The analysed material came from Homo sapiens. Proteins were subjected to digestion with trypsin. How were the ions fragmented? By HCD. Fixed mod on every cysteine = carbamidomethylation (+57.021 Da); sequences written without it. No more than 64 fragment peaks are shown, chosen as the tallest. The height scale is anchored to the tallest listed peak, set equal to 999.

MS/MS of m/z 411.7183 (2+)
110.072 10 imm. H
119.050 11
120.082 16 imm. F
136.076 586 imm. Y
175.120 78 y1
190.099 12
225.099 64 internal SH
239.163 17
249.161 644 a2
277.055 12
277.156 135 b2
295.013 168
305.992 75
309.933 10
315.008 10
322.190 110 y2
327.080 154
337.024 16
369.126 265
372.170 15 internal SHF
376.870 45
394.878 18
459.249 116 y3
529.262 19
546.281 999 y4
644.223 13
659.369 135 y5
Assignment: YLSHFR
How sure: near certain
Cleavages seen: 5 of 5; Source protein: DNA-directed RNA polymerase I subunit RPA2 (POLR1B, Q9H9Y6); Protein positions: 465-470; Taxon: Homo sapiens; Order taken from the database: none